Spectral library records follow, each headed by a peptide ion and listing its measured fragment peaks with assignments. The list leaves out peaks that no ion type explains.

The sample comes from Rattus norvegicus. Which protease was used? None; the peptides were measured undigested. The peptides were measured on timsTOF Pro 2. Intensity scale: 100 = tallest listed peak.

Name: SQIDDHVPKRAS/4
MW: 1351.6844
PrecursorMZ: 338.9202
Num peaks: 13
333.184 9 y3
368.116 16 int(DDH)
444.246 7 y4-NH3
461.276 13 y4
467.181 8 int(DDHV)
503.750 3 y9-H2O++
540.317 3 y5-H2O
541.302 7 y5-NH3
558.327 100 y5
569.302 4 y10++
657.394 24 y6
794.446 6 y7
1024.502 20 y9
How sure: 90%

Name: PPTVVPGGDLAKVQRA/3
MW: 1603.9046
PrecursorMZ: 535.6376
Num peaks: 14
374.201 4 y3
494.288 11 b5
601.372 27 y5
648.366 5 b7
672.406 26 y6
785.489 7 y7
820.412 24 b9
900.494 6 y8
1004.538 6 b11
1111.614 100 y11
1210.703 30 y12
1309.731 7 y13
1507.842 26 y15
1604.892 77 p
How sure: 99%

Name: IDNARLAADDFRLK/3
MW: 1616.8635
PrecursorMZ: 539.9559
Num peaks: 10
563.352 7 y4
678.375 7 y5
736.361 6 b13++
793.412 3 y6
864.451 5 y7
1275.696 8 y11
1389.760 35 y12
1487.768 8 y13-NH3
1504.772 100 y13
1617.849 42 p
How sure: 99%